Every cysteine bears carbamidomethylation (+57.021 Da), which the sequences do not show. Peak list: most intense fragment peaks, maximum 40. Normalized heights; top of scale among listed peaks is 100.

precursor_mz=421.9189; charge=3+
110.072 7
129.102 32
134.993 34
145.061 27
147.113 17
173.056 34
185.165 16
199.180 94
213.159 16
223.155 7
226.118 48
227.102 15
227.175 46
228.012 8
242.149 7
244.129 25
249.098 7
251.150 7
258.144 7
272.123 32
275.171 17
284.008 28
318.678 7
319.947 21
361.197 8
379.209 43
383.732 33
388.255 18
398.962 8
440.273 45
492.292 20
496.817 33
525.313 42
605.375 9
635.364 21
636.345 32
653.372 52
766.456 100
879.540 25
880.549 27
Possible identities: {"N[+0.9840]GVLIIQHLQK": "99%"}
Chemical formula: C57H98N16O16 | Matched intensity: 81% | Bond coverage: 9 of 10 | Protein: Glucose-6-phosphatase 2 (G6PC2, Q9NQR9) | Protein positions: 7-17 | Species: Homo sapiens
Fragment annotation:
m/z 110.07: immonium H
m/z 129.10: y1-H2O
m/z 145.06: a2
m/z 147.11: y1
m/z 173.06: b2
m/z 185.17: internal VL-CO
m/z 199.18: internal LI-CO
m/z 213.16: internal VL
m/z 223.16: internal HL-CO
m/z 227.18: internal LI
m/z 242.15: internal IQ
m/z 244.13: a3
m/z 251.15: internal HL
m/z 258.14: y2-NH3
m/z 272.12: b3
m/z 275.17: y2
m/z 318.68: y5-NH3^2+
m/z 379.21: internal IQH
m/z 383.73: y6^2+
m/z 388.26: y3
m/z 440.27: y7^2+
m/z 492.29: internal IIQH
m/z 496.82: y8^2+
m/z 525.31: y4
m/z 636.35: y5-NH3
m/z 653.37: y5
m/z 766.46: y6
m/z 879.54: y7
m/z 880.55: y7 iso1

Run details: The sample derives from Homo sapiens. Peptides were produced with trypsin as the protease. Frag. method: HCD.